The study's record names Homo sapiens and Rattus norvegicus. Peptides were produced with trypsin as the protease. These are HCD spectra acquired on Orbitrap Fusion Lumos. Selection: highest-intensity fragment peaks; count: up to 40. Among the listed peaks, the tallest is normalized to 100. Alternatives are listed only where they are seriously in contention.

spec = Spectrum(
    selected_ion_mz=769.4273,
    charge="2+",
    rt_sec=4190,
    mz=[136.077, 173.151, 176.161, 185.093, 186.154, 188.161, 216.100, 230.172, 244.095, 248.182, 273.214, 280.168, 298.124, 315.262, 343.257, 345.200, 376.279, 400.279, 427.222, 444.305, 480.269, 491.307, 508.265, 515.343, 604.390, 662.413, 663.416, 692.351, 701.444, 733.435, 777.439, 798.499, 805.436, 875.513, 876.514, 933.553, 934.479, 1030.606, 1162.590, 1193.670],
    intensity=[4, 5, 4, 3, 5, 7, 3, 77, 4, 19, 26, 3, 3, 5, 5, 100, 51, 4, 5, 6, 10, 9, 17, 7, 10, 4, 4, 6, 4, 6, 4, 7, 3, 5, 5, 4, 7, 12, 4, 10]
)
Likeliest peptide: (tmt)-N(deam)YPSLELDK(tmt)
Estimated probability: 0.99
Modified residues: a TMT 6/10/11-plex tag on the N-terminus, deamidation on N1 and a TMT 6/10/11-plex tag on K9; Calculated mass: 1536.8441 Da; Precursor mass error: -2.6 ppm; Explained intensity: 72%; Taxon: Homo sapiens; Neutral mass: 1536.840 Da; Residues whose order the peaks leave open: none
Labelled peaks:
376.279 y1
491.307 y2
604.390 y3
733.435 y4
933.553 y6
1030.606 y7
1193.670 y8
345.200 b1
508.265 b2
692.351 b4
805.436 b5
934.479 b6
1162.590 b8
480.269 a2
777.439 a5
185.093 internal-PS
427.222 internal-PSLE
136.077 immonium Y
230.172 tag ion